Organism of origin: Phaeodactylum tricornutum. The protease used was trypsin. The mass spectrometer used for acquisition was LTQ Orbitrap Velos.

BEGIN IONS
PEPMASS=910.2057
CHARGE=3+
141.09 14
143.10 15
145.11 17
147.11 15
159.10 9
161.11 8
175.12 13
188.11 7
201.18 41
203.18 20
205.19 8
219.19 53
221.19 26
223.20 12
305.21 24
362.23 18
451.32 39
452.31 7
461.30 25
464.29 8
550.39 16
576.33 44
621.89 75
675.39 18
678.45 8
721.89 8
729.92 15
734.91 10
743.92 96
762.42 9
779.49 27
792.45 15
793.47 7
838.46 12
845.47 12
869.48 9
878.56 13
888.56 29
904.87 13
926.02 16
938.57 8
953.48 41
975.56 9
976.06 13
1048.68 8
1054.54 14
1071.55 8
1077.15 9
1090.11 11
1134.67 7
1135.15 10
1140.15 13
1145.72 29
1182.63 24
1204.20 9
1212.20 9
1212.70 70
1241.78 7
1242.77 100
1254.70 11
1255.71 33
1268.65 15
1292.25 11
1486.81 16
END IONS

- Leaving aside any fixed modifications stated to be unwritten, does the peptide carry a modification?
  Yes, an iTRAQ 8-plex tag on the N-terminus, an iTRAQ 8-plex tag on K8 and an iTRAQ 8-plex tag on K17.

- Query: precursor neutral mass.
  Applying (m/z − 1.00728) × 3 yields 2727.595 Da.

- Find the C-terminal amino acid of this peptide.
  Lysine, K.

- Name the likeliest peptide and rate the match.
  [+304.2054]-GVDVYDTK[+304.2054]PPGLVTQVK[+304.2054]
Match probability: 99%
Competing matches: none

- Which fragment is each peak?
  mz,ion
362.23,b1
451.32,y1
461.30,b2
464.29,int PPGLV
550.39,y2
576.33,b3
621.89,y9 2+
675.39,b4
678.45,y3
734.91,b8-H2O 2+
743.92,b8 2+
779.49,y4
792.45,b9 2+
838.46,b5
869.48,b11 2+
878.56,y5
888.56,y11 2+
926.02,b12 2+
953.48,b6
975.56,b13 2+
976.06,b13 2+ M+1
1048.68,y7
1054.54,b7
1077.15,y14 2+
1090.11,b15 2+
1145.72,y8
1242.77,y9
1486.81,b8

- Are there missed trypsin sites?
  It has none.

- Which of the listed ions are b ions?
  b1, b2, b3, b4, b5, b6, b7, b8, b9, b11, b12, b13 and b15.

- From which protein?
  ABC transporter domain-containing protein (PTTT1_LOCUS159, A0A8J9TC08), residues 298 to 314.

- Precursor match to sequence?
  Theory gives m/z 910.2052; the error is then +0.5 ppm.